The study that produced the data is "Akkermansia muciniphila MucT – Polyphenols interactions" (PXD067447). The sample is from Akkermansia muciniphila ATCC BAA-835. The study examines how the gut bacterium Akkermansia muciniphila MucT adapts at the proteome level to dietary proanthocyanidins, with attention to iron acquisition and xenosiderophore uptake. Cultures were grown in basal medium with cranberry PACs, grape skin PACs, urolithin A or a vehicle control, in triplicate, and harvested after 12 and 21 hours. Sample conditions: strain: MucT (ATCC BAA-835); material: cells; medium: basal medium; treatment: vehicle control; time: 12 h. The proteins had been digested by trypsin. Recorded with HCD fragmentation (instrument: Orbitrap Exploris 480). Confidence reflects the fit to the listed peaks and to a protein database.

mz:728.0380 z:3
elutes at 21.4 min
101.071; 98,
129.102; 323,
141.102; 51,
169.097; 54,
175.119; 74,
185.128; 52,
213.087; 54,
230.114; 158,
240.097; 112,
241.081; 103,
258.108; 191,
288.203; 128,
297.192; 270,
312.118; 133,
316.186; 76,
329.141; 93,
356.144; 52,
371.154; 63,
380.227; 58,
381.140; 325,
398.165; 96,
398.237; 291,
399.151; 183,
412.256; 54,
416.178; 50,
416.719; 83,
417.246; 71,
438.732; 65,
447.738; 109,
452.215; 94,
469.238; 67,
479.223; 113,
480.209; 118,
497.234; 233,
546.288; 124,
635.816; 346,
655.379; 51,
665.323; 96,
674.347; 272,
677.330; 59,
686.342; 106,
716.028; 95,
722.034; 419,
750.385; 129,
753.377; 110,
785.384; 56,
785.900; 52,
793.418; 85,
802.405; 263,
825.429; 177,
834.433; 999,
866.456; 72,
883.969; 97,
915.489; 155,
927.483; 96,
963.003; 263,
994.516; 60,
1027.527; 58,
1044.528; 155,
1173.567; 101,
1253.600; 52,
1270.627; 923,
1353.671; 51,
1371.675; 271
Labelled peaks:
101.071 → a(1)
141.102 → int(PA-CO)
169.097 → int(PA)
175.119 → y(1)
230.114 → a(2)
240.097 → b(2)-H2O
241.081 → b(2)-NH3
258.108 → b(2)
288.203 → y(2)
297.192 → int(PAK)
312.118 → b(3)-NH3
356.144 → int(PEE)
398.165 → b(4)-H2O
398.237 → int(PAKT)
399.151 → b(4)-NH3
416.178 → b(4)
417.246 → y(3)
447.738 → b(9)-H2O++
497.234 → b(5)-H2O
546.288 → y(4)
635.816 → y(10)++
665.323 → b(7)-H2O
674.347 → y(5)
677.330 → y(11)-H2O++
686.342 → y(11)++
722.034 → prec-H2O+++
750.385 → y(12)++
785.384 → y(6)-NH3
785.900 → y(13)++
793.418 → b(8)-H2O
802.405 → y(6)
825.429 → y(14)-H2O++
834.433 → y(14)++
883.969 → y(15)++
915.489 → y(7)
927.483 → y(16)++
963.003 → y(17)++
1027.527 → y(18)++
1044.528 → y(8)
1173.567 → y(9)
1253.600 → y(10)-NH3
1270.627 → y(10)
1353.671 → y(11)-H2O
1371.675 → y(11)
Top candidate: QEASVPAKTPEELQQEELR [99%]
Modified residues: none | Theoretical neutral mass: 2181.0913 Da | Error: +0.4 ppm | Share of listed intensity explained: 80% | Cleavages seen: 18 of 18 | Observed mass: 2181.092 Da